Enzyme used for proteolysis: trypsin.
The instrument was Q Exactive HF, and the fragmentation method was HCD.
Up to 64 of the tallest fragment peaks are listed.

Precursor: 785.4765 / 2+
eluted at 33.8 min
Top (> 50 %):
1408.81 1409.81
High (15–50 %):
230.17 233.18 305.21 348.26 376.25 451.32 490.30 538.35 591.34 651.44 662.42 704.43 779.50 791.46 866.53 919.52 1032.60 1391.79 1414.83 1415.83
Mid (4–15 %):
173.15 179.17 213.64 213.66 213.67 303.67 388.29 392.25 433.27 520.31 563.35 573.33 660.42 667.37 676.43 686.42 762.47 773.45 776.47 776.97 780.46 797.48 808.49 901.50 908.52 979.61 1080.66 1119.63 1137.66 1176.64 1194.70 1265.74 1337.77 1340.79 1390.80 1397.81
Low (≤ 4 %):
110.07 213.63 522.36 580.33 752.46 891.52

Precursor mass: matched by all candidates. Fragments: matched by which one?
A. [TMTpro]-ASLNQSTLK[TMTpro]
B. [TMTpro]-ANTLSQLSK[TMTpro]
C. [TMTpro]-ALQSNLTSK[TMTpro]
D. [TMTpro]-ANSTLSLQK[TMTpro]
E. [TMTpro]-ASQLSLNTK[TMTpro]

Final answer: B, [TMTpro]-ANTLSQLSK[TMTpro].

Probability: 0.99
Interpreted peaks: 305.21 [whole tag], 348.26 [a_1], 376.25 [b_1], 451.32 [y_1], 490.30 [b_2], 538.35 [y_2], 563.35 [a_3], 573.33 [b_3-H2O], 591.34 [b_3], 651.44 [y_3], 676.43 [a_4], 686.42 [b_4-H2O], 704.43 [b_4], 762.47 [y_4-NH3], 773.45 [b_5-H2O], 776.47 [precursor-H2O²⁺], 776.97 [precursor-NH3²⁺], 779.50 [y_4], 791.46 [b_5], 866.53 [y_5], 891.52 [a_6], 901.50 [b_6-H2O], 919.52 [b_6], 979.61 [y_6], 1032.60 [b_7], 1080.66 [y_7], 1119.63 [b_8], 1194.70 [y_8]